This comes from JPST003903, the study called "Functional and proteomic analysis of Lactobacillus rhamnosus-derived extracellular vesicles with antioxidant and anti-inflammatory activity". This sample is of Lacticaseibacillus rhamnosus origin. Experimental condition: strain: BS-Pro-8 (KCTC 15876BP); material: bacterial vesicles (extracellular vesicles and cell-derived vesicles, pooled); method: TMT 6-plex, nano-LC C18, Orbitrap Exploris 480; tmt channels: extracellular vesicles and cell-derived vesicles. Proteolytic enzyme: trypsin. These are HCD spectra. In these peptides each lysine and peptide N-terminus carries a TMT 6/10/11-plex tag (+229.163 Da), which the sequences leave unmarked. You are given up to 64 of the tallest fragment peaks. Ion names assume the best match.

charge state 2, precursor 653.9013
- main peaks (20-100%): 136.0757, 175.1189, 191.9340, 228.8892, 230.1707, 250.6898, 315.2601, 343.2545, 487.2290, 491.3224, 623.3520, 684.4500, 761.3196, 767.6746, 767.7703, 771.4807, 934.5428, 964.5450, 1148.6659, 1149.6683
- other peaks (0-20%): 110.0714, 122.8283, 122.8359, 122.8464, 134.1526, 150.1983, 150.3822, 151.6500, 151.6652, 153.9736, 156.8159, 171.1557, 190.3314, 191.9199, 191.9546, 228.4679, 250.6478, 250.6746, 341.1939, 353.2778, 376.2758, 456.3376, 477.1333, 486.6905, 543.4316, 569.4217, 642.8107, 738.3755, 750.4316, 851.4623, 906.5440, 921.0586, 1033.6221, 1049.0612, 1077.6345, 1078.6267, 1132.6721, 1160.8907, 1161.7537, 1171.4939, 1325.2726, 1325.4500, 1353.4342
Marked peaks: y1 +R = 175.1189, y5 = 623.3520, y6 +D = 738.3755, y7 +L = 851.4623, y8 +L = 964.5450, b1 +I = 343.2545, b2 +L = 456.3376, b3 +L = 569.4217, b4 +D = 684.4500, b5 +S = 771.4807, b6 +Y = 934.5428, b8 +VV = 1132.6721, a1 = 315.2601, a6 = 906.5440, Y immonium = 136.0757, intact tag = 230.1707
Top hit: ILLDSYVVR
Probability correct: 0.99
Modified residues: only the fixed ones
Elemental formula: C58[13C]4H104N13[15N]O16
Matched intensity: 40%
Measured neutral mass: 1305.788 Da